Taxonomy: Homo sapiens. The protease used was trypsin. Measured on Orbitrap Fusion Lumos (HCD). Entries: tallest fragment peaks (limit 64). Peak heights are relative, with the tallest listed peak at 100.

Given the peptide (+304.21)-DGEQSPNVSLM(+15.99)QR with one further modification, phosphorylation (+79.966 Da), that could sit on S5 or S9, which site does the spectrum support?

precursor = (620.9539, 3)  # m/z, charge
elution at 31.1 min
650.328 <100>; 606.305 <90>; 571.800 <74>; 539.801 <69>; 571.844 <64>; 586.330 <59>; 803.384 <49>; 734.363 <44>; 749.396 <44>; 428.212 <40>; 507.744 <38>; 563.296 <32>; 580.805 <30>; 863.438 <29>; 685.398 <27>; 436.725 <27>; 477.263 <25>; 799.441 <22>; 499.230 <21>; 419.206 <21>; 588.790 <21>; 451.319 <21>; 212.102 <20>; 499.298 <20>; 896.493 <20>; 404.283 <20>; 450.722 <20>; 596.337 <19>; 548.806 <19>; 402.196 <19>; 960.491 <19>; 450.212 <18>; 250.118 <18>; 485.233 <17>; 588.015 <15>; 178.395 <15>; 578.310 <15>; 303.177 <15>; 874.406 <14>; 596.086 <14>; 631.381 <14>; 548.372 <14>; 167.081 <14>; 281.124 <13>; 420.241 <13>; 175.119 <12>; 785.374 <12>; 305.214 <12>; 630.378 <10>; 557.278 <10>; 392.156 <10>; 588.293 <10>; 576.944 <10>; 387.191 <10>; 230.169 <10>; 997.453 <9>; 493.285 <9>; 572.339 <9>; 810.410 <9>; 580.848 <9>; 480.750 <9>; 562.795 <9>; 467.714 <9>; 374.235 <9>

The fragment evidence, y5 at 650.328, y6 at 749.396 and y7 at 863.438, agrees with S5 but not with S9. The modification is placed on S5, which gives (+304.21)-DGEQS(+79.97)PNVSLM(+15.99)QR.

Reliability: near certain, 99%
Fragment matches:
y5	650.33
b3	606.31
y5-CH4SO	586.33
b5-H3PO4	803.38
b4	734.36
y6	749.40
y4	563.30
y7	863.44
y6-CH4SO	685.40
b2	477.26
y7-CH4SO	799.44
y4-CH4SO	499.30
y8-CH4SO	896.49
y8	960.49
y3	450.21
a3	578.31
y2	303.18
b1	420.24
y1	175.12
tag ion	305.21
parent-H3PO4³⁺	588.29
y8²⁺	480.75